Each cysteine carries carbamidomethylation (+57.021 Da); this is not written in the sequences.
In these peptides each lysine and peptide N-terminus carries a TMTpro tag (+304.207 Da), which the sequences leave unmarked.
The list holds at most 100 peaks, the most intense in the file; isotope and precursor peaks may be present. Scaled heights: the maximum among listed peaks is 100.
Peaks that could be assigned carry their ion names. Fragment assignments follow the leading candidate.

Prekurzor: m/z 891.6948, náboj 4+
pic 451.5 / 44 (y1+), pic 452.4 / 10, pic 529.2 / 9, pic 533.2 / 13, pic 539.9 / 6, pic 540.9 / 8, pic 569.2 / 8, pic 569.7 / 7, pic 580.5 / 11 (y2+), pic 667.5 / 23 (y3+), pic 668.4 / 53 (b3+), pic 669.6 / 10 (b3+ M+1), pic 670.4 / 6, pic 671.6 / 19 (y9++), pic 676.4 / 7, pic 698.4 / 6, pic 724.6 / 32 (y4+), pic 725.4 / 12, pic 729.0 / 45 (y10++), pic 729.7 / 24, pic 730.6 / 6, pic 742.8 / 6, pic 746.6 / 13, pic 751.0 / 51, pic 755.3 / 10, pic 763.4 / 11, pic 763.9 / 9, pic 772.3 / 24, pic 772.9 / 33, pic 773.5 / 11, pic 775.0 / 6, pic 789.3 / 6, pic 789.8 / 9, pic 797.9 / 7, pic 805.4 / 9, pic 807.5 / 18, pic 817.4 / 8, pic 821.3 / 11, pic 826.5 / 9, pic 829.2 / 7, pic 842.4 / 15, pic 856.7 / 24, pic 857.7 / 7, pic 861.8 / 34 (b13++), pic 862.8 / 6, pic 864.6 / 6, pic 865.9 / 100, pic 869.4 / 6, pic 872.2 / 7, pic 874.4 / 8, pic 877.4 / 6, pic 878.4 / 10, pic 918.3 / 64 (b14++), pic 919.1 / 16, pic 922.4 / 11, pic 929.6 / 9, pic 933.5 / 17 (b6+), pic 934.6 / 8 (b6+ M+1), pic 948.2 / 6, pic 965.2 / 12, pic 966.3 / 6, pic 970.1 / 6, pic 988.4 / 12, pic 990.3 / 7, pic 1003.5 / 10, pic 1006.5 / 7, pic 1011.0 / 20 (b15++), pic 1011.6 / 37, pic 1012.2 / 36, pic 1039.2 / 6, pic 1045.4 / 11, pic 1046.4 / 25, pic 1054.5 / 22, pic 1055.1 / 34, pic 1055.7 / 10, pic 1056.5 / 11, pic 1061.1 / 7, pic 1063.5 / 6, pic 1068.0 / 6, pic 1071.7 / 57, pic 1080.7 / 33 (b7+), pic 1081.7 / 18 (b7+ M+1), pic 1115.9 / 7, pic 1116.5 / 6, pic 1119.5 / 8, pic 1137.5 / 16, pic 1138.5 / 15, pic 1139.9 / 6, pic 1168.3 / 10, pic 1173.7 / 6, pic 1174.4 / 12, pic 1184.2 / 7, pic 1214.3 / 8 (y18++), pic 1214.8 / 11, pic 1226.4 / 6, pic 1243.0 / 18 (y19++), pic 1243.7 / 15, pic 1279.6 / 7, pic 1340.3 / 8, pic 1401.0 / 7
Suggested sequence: FSEPPAFGPVCDLLWSDPLEDYGSEK (confidence 99%)
PTMs: only the fixed ones | Molecular formula: C151[13C]14H241N31[15N]4O50S | Calculated monoisotopic mass: 3562.7463 Da | Precursor error: +1.1 ppm | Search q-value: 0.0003 | Protein: Serine/threonine-protein phosphatase 2B catalytic subunit gamma isoform (Ppp3cc, P48455) | Residues whose order the peaks leave open: F1-E3, P4-A6, P9-L13, P18-Y22

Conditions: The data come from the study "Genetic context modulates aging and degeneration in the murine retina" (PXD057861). The sample originates from Mus musculus. The sample: material: retina; mixed conditions: nine mouse strains at 4, 12 and 18 months, both sexes, plus pooled carrier channel. The peptides result from digestion with trypsin. Recorded with CID fragmentation (instrument: Orbitrap Eclipse). Fragments were measured at unit resolution, so match them within 0.5 m/z.